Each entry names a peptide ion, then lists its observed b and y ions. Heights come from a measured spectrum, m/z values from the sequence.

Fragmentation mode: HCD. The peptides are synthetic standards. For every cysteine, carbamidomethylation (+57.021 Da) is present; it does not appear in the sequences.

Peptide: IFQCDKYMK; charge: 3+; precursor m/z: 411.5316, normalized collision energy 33
147.1128 : 100 <y1>
261.1598 : 8 <b2>
278.1533 : 51 <y2>
285.1594 : 2 <y4 2+>
342.6729 : 1 <y5 2+>
422.6882 : 9 <y6 2+>
441.2166 : 47 <y3>
486.7175 : 10 <y7 2+>
543.7410 : 5 <b8 2+>
560.2517 : 26 <y8 2+>
569.3116 : 37 <y4>
684.3385 : 27 <y5>
844.3692 : 85 <y6>
972.4277 : 9 <y7>

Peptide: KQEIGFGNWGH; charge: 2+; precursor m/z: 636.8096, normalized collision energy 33
156.0768 : 100 <y1>
213.0982 : 51 <y2>
257.1608 : 12 <b2>
359.1588 : 1 <y6 2+>
386.2034 : 10 <b3>
399.1775 : 18 <y3>
499.2875 : 4 <b4>
513.2205 : 5 <y4>
530.7642 : 1 <b9 2+>
556.3090 : 1 <b5>
570.2419 : 15 <y5>
703.3774 : 2 <b6>
717.3104 : 5 <y6>
760.3988 : 1 <b7>
774.3318 : 20 <y7>
874.4418 : 3 <b8>
887.4158 : 8 <y8>
1016.4584 : 7 <y9>
1060.5210 : 1 <b9>
1117.5425 : 2 <b10>
1144.5171 : 1 <y10>

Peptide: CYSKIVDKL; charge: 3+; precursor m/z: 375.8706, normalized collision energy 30
132.1019 : 51 <y1>
237.6497 : 5 <y4 2+>
260.1969 : 75 <y2>
270.1178 : 6 <b4 2+>
294.1918 : 6 <y5 2+>
324.1013 : 39 <b2>
358.2393 : 10 <y6 2+>
375.2238 : 92 <y3>
401.7553 : 34 <y7 2+>
411.1333 : 41 <b3>
474.2922 : 100 <y4>
483.2870 : 19 <y8 2+>
497.7549 : 9 <b8 2+>
539.2283 : 14 <b4>
587.3763 : 43 <y5>
652.3123 : 12 <b5>
715.4713 : 7 <y6>
802.5033 : 9 <y7>

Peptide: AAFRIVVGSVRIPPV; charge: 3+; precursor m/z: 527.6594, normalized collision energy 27
118.0863 : 5 <y1>
143.0815 : 5 <b2>
215.1390 : 11 <y2>
312.1918 : 28 <y3>
329.7054 : 9 <b6 2+>
425.2758 : 2 <y4>
559.3351 : 6 <b5>
578.8511 : 27 <b11 2+>
581.3770 : 4 <y5>
635.3931 : 100 <b12 2+>
658.4035 : 19 <b6>
680.4454 : 4 <y6>
683.9195 : 7 <b13 2+>
719.9483 : 13 <y13 2+>
755.4669 : 3 <y14 2+>
757.4719 : 5 <b7>
767.4774 : 6 <y7>
814.4934 : 3 <b8>
824.4988 : 29 <y8>
923.5673 : 6 <y9>

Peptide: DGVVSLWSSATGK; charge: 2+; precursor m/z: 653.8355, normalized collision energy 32
147.1128 : 3 <y1>
173.0557 : 13 <b2>
204.1343 : 9 <y2>
272.1241 : 100 <b3>
305.1819 : 19 <y3>
368.6848 : 1 <y7 2+>
371.1925 : 9 <b4>
376.2191 : 11 <y4>
425.2269 : 2 <y8 2+>
458.2245 : 4 <b5>
463.2511 : 18 <y5>
518.2771 : 1 <y10 2+>
550.2831 : 39 <y6>
571.3086 : 2 <b6>
736.3624 : 52 <y7>
757.3879 : 1 <b7>
844.4199 : 1 <b8>
849.4465 : 19 <y8>
936.4785 : 65 <y9>
1035.5470 : 37 <y10>
1134.6154 : 1 <y11>

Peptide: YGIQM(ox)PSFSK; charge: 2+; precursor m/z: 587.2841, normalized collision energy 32
147.1128 : 10 <y1>
221.0921 : 36 <b2>
234.1448 : 19 <y2>
283.1526 : 1 <y5 2+>
334.1761 : 10 <b3>
381.2133 : 11 <y3>
420.6996 : 12 <y7 2+>
462.2347 : 6 <b4>
468.2453 : 10 <y4>
477.2417 : 4 <y8 2+>
505.7524 : 1 <y9 2+>
565.2980 : 100 <y5>
609.2701 : 4 <b5>
712.3334 : 39 <y6>
793.3549 : 1 <b7>
840.3920 : 36 <y7>
953.4761 : 9 <y8>
1010.4976 : 30 <y9>